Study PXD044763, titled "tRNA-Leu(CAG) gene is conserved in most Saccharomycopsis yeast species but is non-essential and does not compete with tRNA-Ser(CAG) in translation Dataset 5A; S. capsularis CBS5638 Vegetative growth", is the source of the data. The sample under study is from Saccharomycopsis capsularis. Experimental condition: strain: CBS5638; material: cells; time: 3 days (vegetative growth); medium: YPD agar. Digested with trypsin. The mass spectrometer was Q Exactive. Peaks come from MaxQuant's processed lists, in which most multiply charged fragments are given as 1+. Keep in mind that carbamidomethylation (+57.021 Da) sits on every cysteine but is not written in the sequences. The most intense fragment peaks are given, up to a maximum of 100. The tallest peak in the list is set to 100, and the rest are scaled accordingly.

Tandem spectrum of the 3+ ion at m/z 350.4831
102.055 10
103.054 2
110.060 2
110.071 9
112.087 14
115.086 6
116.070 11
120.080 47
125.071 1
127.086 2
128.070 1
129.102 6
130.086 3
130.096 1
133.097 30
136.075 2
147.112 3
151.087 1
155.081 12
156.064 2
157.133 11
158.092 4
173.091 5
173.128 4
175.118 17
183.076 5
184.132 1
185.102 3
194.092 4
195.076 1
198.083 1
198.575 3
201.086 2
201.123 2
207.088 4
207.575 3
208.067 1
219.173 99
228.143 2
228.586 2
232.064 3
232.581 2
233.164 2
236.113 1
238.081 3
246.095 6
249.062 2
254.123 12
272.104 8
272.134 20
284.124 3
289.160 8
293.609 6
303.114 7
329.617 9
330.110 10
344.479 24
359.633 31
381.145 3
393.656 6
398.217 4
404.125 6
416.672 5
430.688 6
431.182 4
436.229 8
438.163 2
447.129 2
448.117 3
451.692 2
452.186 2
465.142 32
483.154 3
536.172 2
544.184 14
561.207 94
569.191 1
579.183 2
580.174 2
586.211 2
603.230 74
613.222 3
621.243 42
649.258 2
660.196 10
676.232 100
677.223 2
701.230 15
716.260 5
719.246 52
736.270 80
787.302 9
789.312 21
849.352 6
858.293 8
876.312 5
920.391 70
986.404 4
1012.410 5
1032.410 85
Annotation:
m/z 736.270: y5
m/z 920.391: y7
m/z 719.246: y5-NH3
m/z 120.080: imm F
m/z 359.633: y5-H2O²⁺
m/z 344.479: parent-H2O³⁺
m/z 272.134: y2-NH3
m/z 175.118: y1
m/z 112.087: imm R-NH3
m/z 102.055: a1
m/z 858.293: b7-NH3
m/z 436.229: y3
m/z 289.160: y2
m/z 849.352: y6
m/z 246.095: y5³⁺
m/z 173.091: a2
m/z 183.076: b2-H2O
m/z 416.672: y6-NH3²⁺
m/z 158.092: y1-NH3
m/z 448.117: internal D(ca)FF
m/z 452.186: y7-NH3²⁺
m/z 201.086: b2
m/z 451.692: y7-H2O²⁺
Best candidate: EAIDFFNR plus a calcium ion in place of two protons (+37.947 Da), site not determined
Probability: 0.90
Protein match: alcohol dehydrogenase (DASC09_031580, A0AAV5QNU6); Precursor neutral mass: 1048.427 Da